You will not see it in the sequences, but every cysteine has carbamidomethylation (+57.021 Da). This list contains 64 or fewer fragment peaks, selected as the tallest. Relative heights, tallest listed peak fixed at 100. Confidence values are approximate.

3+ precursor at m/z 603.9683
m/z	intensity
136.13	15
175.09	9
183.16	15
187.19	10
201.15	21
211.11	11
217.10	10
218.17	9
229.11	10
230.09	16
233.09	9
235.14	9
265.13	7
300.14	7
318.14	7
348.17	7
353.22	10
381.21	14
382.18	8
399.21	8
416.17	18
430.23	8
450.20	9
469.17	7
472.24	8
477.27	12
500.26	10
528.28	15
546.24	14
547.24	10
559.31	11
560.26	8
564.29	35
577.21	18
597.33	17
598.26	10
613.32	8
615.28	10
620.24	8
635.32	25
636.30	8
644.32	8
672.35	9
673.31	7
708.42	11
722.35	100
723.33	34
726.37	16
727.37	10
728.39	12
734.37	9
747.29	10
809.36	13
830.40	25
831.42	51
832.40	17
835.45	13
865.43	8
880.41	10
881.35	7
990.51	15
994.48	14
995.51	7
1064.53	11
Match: EVAVM[Oxidation]SINDISASSTAAK
Confidence: 99%
PTMs: oxidation on M5
Share of listed intensity explained: 41%
Backbone bonds with an ion: 11 of 17
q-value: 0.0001
Protein match: Uncharacterized protein (Tery_1810, Q114K7)
Protein's organism: Trichodesmium erythraeum
Observed mass: 1808.883 Da
Assignments: a2 or y2-NH3 at 201.15; b2-H2O at 211.11; y2 at 218.17; b2 at 229.11; b3 at 300.14; y7++ at 318.14; b4-H2O at 381.21; b4 at 399.21; y5 at 477.27; b5-H2O at 528.28; b5 at 546.24; y6 at 564.29; y7 at 635.32; y7 isotope at 636.30; y8 at 722.35; y8 isotope at 723.33; b7-H2O at 728.39; y9 at 835.45; y11 at 1064.53

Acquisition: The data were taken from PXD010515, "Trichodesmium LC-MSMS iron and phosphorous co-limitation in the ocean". This one is from Trichodesmium erythraeum IMS101. Conditions of this sample: strain: IMS101. Proteins were subjected to digestion with trypsin. Instrument | Orbitrap Fusion. Low-resolution MS/MS; allow 0.5 m/z on fragment masses.